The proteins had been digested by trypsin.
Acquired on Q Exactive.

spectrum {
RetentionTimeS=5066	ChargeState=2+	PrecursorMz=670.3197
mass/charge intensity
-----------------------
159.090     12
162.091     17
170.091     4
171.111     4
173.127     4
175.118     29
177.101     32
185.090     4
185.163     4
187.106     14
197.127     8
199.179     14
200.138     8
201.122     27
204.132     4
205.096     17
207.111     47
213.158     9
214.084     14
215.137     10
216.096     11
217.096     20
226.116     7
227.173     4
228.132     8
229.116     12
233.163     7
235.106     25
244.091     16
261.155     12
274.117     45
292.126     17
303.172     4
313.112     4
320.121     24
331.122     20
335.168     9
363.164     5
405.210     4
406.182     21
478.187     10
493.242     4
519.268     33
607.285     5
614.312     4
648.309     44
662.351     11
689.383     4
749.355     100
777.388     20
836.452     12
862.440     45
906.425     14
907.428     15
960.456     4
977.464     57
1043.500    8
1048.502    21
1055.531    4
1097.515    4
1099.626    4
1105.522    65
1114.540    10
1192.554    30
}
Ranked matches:
* FSGADLTEICQR: 0.50
* FSGADITEICQR: 0.50
Assigned peaks under the best match: 749.355 y6 | 1105.522 y10 | 977.464 y8 | 207.111 a2 | 274.117 b3-18 | 862.440 y7 | 648.309 y5 | 519.268 y4 | 1192.554 y11 | 175.118 y1 | 201.122 int. DL-28 | 235.106 b2 | 406.182 y3 | 1048.502 y9 | 217.096 b2-18 | 331.122 int. SGAD | 292.126 b3 | 244.091 int. GAD | 229.116 int. DL | 216.096 int. SGA | 215.137 int. LT | 478.187 b5 | 335.168 a4 | 197.127 int. LT-18 | 363.164 b4 | 303.172 y2